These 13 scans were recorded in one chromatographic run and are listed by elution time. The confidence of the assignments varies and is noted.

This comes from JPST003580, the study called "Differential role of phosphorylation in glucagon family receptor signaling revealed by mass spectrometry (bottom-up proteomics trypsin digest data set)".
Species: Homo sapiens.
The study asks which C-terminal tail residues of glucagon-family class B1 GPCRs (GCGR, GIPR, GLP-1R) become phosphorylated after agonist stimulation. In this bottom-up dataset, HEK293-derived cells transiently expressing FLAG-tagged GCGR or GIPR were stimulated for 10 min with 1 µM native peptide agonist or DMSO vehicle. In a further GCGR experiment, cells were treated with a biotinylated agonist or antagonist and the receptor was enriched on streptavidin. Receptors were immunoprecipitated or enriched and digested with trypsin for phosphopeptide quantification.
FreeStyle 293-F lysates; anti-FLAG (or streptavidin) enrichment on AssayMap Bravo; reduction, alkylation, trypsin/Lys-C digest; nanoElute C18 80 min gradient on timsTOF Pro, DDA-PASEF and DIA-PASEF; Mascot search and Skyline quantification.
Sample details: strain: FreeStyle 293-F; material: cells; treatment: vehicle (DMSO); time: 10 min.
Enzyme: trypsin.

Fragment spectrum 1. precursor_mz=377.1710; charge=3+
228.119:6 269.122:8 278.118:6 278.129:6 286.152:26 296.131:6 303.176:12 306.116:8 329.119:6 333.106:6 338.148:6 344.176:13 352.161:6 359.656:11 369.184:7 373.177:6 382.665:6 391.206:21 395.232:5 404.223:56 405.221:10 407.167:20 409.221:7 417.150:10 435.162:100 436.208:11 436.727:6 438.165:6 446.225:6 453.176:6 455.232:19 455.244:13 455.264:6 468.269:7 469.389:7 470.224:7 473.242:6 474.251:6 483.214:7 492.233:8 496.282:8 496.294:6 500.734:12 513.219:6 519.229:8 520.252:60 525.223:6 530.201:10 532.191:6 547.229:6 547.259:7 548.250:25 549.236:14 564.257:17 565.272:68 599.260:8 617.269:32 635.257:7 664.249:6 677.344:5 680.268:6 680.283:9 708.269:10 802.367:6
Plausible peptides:
  EEH[+57.0215]LC[+57.0215]TQR - 0.60
  [+57.0215]-EEHLC[+57.0215]TQR - 0.05
  EE[+57.0215]HLC[+57.0215]TQR - 0.05
These differ only in where the modification sits.
Marked peaks for the leading candidate:
286.152 y2-NH3
303.176 y2
404.223 y3
435.162 b3-H2O
436.208 y6²⁺
453.176 b3
500.734 y7²⁺
547.229 y4-NH3
548.250 b4-H2O
564.257 y4
677.344 y5
708.269 b5-H2O

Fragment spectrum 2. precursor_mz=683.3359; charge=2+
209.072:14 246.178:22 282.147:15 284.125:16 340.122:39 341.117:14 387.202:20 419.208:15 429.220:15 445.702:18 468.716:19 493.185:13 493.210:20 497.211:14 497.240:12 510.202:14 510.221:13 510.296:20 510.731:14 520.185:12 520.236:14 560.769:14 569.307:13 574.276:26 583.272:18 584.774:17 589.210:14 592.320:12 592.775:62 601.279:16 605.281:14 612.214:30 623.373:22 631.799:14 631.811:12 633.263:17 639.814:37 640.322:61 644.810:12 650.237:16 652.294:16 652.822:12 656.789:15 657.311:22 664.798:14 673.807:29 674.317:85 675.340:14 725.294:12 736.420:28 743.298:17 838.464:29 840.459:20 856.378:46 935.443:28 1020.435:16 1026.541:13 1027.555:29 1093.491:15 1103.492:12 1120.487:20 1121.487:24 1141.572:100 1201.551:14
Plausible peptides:
  SHDSTSQLYTVK - 0.99
Marked peaks:
246.178 y2
340.122 b3
510.202 b5-H2O
510.221 b9²⁺
510.296 y4
601.279 b11-H2O²⁺
623.373 y5
639.814 y11²⁺
725.294 b7-H2O
743.298 b7
838.464 y7
856.378 b8
1026.541 y9
1120.487 b10
1121.487 b10 iso1
1141.572 y10
1201.551 b11-H2O

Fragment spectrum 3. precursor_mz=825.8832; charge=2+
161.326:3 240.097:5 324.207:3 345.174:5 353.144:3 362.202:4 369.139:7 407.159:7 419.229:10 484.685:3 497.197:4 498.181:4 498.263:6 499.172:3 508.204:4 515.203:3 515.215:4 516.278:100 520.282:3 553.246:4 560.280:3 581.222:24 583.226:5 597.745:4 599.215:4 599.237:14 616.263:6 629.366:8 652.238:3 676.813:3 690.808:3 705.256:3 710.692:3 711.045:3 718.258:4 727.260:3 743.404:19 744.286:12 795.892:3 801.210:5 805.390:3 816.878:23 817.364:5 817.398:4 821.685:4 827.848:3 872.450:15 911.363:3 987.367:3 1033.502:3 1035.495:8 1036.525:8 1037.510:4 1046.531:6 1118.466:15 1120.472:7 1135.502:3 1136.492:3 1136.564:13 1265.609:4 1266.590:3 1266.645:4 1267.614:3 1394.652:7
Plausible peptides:
  [+57.0215]-QAEETYENIPGQSK - 0.40
Marked peaks:
240.097 b2-NH3
345.174 y3-NH3
362.202 y3
369.139 b3-NH3
407.159 internal YEN
419.229 y4
497.197 b4-H2O
498.181 b4-NH3
498.263 y5-H2O
508.204 internal TYEN
515.215 b4
516.278 y5
560.280 y10-NH3²⁺
599.237 b5-NH3
616.263 b5
629.366 y6
743.404 y7
816.878 p-H2O²⁺
817.364 p-NH3²⁺
872.450 y8
1035.495 y9
1118.466 b9-NH3
1135.502 b9
1136.564 y10
1265.609 y11
1394.652 y12

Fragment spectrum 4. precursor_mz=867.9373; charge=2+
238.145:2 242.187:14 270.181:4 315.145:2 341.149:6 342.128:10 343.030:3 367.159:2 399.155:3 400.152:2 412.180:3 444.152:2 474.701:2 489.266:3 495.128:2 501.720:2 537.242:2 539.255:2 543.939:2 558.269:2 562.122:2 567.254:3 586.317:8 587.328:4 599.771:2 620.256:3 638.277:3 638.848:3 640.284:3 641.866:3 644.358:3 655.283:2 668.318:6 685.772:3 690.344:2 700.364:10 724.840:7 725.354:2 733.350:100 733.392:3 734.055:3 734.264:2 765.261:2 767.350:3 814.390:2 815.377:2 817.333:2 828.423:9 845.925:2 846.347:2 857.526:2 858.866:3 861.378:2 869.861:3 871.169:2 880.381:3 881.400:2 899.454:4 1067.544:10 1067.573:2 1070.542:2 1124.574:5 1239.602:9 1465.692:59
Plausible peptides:
  [+57.0215]-VIPEDGPAAQNPENVK - 0.70
Marked peaks:
242.187 a2
270.181 b2
342.128 internal PED
489.266 y4
586.317 y5
668.318 b6
700.364 y6
724.840 y14-NH3²⁺
733.350 y14²⁺
828.423 y7
899.454 y8
1067.544 y10
1124.574 y11
1239.602 y12
1465.692 y14

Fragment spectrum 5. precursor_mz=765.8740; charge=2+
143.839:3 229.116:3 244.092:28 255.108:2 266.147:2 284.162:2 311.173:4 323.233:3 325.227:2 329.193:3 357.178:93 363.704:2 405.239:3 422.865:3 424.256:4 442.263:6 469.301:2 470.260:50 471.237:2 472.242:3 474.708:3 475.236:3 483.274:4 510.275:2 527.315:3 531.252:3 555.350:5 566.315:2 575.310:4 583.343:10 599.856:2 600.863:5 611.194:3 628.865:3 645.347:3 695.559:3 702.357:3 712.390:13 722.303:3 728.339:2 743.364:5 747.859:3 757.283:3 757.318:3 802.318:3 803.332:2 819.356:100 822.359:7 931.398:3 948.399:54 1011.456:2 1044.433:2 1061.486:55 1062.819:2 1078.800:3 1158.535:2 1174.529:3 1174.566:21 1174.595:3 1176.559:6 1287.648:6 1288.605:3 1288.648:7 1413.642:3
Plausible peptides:
  [+57.0215]-ADLLLEPC[+57.0215]SHYR - 0.70
Marked peaks:
229.116 internal DL
244.092 b2
357.178 b3
442.263 a4
469.301 internal LLLE
470.260 b4
474.708 y7²⁺
475.236 y3
531.252 y8²⁺
555.350 a5
583.343 b5
712.390 b6
722.303 y5
802.318 y6-NH3
819.356 y6
948.399 y7
1061.486 y8
1174.566 y9
1287.648 y10
1288.648 y10 iso1

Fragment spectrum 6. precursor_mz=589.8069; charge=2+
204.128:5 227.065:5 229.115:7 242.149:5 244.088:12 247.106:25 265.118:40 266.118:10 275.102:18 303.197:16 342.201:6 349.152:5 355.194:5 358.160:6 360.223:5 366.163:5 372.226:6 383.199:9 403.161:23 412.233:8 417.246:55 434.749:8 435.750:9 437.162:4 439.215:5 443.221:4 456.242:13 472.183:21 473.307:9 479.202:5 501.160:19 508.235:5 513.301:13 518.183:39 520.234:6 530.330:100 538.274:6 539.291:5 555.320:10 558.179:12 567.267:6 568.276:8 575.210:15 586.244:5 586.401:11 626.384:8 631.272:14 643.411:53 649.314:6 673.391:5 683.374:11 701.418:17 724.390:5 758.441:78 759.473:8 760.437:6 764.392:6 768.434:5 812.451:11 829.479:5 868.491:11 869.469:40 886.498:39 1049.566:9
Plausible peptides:
  EYQDLLNVK[+57.0215] - 0.50
Marked peaks:
265.118 a2
275.102 b2-H2O
342.201 internal DLL
403.161 b3-H2O
417.246 y3
434.749 y7-H2O²⁺
456.242 internal DLLN
513.301 y4-NH3
518.183 b4-H2O
530.330 y4
626.384 y5-NH3
631.272 b5-H2O
643.411 y5
758.441 y6
868.491 y7-H2O
869.469 y7-NH3
886.498 y7
1049.566 y8

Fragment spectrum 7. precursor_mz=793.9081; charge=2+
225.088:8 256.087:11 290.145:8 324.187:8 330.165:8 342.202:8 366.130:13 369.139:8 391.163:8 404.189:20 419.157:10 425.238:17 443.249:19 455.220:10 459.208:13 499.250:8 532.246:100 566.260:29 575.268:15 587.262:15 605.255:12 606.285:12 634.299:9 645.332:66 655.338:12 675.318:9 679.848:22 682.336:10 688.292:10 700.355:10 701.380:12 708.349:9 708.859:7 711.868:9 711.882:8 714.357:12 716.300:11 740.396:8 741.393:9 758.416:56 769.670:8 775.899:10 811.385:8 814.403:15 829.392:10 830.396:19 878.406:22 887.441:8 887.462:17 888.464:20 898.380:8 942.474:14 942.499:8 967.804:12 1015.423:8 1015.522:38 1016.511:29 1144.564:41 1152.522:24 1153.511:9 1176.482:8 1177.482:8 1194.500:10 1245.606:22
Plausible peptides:
  IDLTEQEIIQNDR - 0.99
Marked peaks:
290.145 y2
324.187 b3-H2O
330.165 internal DLT
342.202 b3
404.189 y3
425.238 b4-H2O
443.249 b4
459.208 internal DLTE
499.250 y8-H2O²⁺
532.246 y4
645.332 y5
679.848 y11²⁺
682.336 b6-H2O
700.355 b6
740.396 y6-H2O
741.393 y6-NH3
758.416 y6
811.385 b7-H2O
829.392 b7
887.462 y7
942.474 b8
1015.522 y8
1144.564 y9
1245.606 y10

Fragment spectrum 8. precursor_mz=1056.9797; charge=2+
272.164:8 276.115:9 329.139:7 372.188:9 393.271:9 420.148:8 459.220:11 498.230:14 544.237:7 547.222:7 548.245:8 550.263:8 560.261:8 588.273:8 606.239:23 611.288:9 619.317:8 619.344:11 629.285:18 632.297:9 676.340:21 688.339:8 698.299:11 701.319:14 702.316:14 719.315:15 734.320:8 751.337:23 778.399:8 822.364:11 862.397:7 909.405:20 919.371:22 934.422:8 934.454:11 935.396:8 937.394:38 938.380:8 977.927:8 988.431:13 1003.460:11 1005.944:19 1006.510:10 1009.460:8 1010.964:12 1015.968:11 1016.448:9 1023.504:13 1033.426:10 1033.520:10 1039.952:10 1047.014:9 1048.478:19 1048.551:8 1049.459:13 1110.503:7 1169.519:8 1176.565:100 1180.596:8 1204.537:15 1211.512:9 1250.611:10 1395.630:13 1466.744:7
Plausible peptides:
  SSATSGDIW[+31.9898]PGLSAYDNSPR - 0.40
Marked peaks:
544.237 internal DIW[+31.9898]P
588.273 y5
606.239 b7
701.319 b8-H2O
719.315 b8
734.320 y6-NH3
751.337 y6
822.364 y7
909.405 y8
919.371 b9-H2O
934.422 y17²⁺
937.394 b9
1016.448 b10-H2O
1048.478 p-NH3²⁺
1176.565 y11
1204.537 b12

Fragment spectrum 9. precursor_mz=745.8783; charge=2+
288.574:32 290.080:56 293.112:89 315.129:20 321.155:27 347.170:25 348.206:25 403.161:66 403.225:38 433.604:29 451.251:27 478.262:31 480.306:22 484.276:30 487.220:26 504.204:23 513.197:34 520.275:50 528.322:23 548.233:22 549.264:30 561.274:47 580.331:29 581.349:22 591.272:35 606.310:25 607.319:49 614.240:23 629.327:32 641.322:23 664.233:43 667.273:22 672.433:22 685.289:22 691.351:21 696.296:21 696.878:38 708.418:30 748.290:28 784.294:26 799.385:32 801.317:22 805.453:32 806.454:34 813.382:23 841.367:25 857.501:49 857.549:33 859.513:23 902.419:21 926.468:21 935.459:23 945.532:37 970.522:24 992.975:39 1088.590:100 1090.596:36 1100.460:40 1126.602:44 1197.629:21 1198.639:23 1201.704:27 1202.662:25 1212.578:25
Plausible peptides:
  C[+57.0215]EIGSSNAVEALIK - 0.70
Marked peaks:
290.080 b2
403.161 b3
672.433 y6
748.290 b7
801.317 b8-H2O
857.501 y8
1088.590 y11
1100.460 b11-H2O

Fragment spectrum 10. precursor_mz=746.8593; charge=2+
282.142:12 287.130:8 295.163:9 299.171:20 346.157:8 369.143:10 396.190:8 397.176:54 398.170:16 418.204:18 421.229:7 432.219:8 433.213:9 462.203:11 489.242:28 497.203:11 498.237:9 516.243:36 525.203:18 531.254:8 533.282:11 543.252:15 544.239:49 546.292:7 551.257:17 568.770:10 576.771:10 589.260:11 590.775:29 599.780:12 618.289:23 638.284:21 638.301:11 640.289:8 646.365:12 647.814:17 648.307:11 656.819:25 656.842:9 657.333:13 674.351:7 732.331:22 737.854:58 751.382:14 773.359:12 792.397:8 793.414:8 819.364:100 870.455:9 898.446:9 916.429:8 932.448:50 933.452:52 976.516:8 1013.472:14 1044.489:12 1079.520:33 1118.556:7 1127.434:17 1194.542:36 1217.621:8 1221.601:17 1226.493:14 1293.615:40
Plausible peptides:
  QAVDFLSNEGHIY - 0.99
Marked peaks:
282.142 b3-NH3
295.163 y2
299.171 b3
396.190 b4-H2O
397.176 b4-NH3
432.219 y3
489.242 y4
531.254 y9-H2O²⁺
543.252 b5-H2O
544.239 b5-NH3
589.260 y10-NH3²⁺
590.775 b11-H2O²⁺
599.780 b11²⁺
618.289 y5
638.301 y11-H2O²⁺
647.814 b12-NH3²⁺
657.333 b6-NH3
674.351 b6
732.331 y6
737.854 p-H2O²⁺
819.364 y7
932.448 y8
933.452 y8 iso1
1079.520 y9
1194.542 y10
1293.615 y11

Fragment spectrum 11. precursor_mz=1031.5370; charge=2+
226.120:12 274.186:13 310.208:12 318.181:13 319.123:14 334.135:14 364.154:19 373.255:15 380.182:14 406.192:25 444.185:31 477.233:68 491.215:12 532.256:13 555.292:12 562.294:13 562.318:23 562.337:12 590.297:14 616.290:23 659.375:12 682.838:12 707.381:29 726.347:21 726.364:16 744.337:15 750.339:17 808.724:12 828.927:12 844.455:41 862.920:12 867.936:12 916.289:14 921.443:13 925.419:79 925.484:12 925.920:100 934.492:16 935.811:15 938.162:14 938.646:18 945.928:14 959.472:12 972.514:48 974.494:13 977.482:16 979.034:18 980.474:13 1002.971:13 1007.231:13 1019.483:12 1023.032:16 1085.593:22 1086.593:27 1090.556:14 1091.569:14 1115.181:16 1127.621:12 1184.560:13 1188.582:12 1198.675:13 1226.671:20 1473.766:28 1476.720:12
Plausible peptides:
  LYEAIC[+57.0215]NLLQDQDLVVR - 0.99
Marked peaks:
274.186 y2
373.255 y3
406.192 b3
477.233 b4
750.339 b6
828.927 y14²⁺
844.455 y7
959.472 b8-H2O
972.514 y8
977.482 b8
1023.032 p-NH3²⁺
1085.593 y9
1086.593 y9 iso1
1090.556 b9
1198.675 y10

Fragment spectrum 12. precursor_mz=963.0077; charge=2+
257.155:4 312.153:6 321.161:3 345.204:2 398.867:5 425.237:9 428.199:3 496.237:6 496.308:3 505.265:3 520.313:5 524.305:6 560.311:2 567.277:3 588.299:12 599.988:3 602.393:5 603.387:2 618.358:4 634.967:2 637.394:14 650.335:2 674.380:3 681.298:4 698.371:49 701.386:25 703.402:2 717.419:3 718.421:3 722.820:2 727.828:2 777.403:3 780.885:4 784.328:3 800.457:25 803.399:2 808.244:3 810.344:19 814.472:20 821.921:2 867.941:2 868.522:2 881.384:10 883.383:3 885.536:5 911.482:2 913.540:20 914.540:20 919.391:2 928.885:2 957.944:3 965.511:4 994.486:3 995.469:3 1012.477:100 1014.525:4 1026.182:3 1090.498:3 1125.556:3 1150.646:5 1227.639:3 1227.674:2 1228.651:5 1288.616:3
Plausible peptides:
  IVPVDIYIPGC[+57.0215]PPTAEAL - 0.90
Marked peaks:
312.153 internal PVD
425.237 internal PVDI
428.199 internal IPGC[+57.0215]
496.237 internal PPTAE
505.265 internal DIYI
524.305 b5
567.277 internal PPTAEA
588.299 internal PVDIY
637.394 b6
698.371 y7
701.386 internal PVDIYI
800.457 b7
913.540 b8
914.540 b8 iso1
1012.477 y10
1125.556 y11
1227.639 b11
1228.651 b11 iso1
1288.616 y12

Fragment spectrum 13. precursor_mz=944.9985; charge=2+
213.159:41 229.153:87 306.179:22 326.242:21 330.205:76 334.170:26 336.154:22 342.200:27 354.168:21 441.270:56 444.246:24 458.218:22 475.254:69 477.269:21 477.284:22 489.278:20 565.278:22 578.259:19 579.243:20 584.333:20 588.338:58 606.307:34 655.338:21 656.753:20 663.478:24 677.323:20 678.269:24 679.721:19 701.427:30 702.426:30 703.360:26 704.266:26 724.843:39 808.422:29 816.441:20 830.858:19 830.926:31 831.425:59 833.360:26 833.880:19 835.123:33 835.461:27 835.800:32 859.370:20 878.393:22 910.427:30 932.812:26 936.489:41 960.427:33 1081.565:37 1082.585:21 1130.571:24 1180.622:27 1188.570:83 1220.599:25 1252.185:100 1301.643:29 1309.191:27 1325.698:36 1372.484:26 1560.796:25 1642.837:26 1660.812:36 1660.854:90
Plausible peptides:
  VLLDFLDQHPFSFTPL - 0.99
Marked peaks:
213.159 b2
229.153 y2
326.242 b3
330.205 y3
336.154 internal SFT
342.200 internal LLD
441.270 b4
477.269 y4
588.338 b5
677.323 internal PFSFTP
701.427 b6
808.422 y7
816.441 b7
830.926 b14²⁺
831.425 b14²⁺ iso1
936.489 p-NH3²⁺
1081.565 b9
1188.570 y10
1301.643 y11
1325.698 b11
1642.837 b14-H2O
1660.854 b14